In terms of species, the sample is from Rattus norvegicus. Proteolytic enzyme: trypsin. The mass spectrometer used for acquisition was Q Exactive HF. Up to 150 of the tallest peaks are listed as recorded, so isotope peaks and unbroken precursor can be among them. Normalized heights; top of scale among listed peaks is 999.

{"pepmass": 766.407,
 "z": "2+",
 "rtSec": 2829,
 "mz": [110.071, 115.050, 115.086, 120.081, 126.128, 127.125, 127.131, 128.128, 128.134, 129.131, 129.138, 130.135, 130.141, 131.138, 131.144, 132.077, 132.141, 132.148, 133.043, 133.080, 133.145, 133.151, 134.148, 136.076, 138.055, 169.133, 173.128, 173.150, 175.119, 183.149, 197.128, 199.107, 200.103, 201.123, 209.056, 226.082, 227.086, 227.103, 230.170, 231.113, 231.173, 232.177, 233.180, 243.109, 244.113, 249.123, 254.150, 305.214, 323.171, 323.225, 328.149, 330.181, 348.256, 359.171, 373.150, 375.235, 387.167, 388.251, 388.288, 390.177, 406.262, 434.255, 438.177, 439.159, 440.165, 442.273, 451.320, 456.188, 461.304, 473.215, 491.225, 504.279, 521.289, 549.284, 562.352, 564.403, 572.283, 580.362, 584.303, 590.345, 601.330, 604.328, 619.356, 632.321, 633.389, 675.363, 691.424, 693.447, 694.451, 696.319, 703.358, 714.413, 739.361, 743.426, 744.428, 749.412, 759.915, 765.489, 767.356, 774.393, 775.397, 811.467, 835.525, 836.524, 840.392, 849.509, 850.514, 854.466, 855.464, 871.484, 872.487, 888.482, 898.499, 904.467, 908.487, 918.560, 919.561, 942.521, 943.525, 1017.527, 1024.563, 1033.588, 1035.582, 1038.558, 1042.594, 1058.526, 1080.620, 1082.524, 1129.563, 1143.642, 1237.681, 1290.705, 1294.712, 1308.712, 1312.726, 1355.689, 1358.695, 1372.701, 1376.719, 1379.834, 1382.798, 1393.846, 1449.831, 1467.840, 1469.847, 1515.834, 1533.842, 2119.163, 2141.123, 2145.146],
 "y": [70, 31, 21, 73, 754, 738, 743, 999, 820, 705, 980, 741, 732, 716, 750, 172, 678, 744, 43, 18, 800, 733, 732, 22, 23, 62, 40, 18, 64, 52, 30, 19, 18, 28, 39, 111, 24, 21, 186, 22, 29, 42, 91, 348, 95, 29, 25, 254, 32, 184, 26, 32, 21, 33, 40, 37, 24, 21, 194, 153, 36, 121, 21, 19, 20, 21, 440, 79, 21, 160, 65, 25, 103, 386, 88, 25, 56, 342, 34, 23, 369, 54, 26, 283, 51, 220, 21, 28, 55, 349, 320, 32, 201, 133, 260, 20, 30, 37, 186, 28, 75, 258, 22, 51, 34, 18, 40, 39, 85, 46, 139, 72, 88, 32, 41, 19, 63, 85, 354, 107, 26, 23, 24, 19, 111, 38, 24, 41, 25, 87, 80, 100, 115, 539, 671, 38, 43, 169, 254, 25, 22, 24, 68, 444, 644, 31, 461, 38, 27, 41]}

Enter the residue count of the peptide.
10 residues.

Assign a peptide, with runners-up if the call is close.
NQFTVAQYEK[TMTpro] 0.99

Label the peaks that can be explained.
120.081 [imm F], 126.128 [reporter ion], 127.125 [reporter ion], 127.131 [reporter ion], 128.128 [reporter ion], 128.134 [reporter ion], 129.131 [reporter ion], 129.138 [reporter ion], 130.135 [reporter ion], 130.141 [reporter ion], 131.138 [reporter ion], 131.144 [reporter ion], 132.141 [reporter ion], 132.148 [reporter ion], 133.145 [reporter ion], 133.151 [reporter ion], 134.148 [reporter ion], 136.076 [imm Y], 226.082 [b2-NH3], 227.086 [b2-NH3 13C], 243.109 [b2], 244.113 [b2 13C], 305.214 [tag ion], 373.150 [b3-NH3], 390.177 [b3], 451.320 [y1], 473.215 [b4-H2O], 491.225 [b4], 562.352 [y2-H2O], 572.283 [b5-H2O], 580.362 [y2], 743.426 [y3], 871.484 [y4], 942.521 [y5], 1024.563 [y6-NH3]